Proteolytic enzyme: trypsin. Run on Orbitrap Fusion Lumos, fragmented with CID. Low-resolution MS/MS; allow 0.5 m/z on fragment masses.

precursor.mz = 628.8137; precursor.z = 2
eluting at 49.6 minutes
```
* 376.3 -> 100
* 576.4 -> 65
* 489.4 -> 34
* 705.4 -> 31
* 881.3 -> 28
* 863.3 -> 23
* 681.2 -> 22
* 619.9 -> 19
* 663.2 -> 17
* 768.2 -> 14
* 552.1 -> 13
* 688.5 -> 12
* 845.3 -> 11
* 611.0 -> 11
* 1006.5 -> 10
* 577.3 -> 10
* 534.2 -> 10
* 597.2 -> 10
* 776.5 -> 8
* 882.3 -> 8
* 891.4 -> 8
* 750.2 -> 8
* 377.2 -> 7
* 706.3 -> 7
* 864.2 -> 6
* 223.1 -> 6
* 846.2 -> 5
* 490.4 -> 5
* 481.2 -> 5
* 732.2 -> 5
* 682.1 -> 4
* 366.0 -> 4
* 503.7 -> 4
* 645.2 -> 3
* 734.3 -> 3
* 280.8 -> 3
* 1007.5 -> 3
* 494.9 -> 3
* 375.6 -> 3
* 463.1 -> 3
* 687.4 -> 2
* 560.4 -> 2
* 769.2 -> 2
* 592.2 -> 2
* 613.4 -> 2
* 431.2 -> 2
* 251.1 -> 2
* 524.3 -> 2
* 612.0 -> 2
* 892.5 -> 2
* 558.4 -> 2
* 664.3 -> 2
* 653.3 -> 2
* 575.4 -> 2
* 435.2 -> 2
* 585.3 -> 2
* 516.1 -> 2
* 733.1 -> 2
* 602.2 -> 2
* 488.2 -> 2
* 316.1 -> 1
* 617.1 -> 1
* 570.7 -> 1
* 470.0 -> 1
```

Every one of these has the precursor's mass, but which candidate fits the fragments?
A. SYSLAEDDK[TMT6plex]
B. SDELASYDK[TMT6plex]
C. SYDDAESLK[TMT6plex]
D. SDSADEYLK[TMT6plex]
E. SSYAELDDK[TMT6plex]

Answer: C (SYDDAESLK[TMT6plex]).

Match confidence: 0.99
Fragment annotation: 223.1 [a2], 251.1 [b2], 366.0 [b3], 376.3 [y1], 377.2 [y1 iso1], 463.1 [b4-H2O], 481.2 [b4], 489.4 [y2], 490.4 [y2 iso1], 503.7 [y7(2+)], 524.3 [a5], 534.2 [b5-H2O], 552.1 [b5], 576.4 [y3], 577.3 [y3 iso1], 619.9 [precursor-H2O(2+)], 663.2 [b6-H2O], 664.3 [b6-H2O iso1], 681.2 [b6], 682.1 [b6 iso1], 687.4 [y4-H2O], 688.5 [y4-NH3], 705.4 [y4], 706.3 [y4 iso1], 750.2 [b7-H2O], 768.2 [b7], 769.2 [b7 iso1], 776.5 [y5], 863.3 [b8-H2O], 864.2 [b8-H2O iso1], 881.3 [b8], 882.3 [b8 iso1], 891.4 [y6], 892.5 [y6 iso1], 1006.5 [y7], 1007.5 [y7 iso1]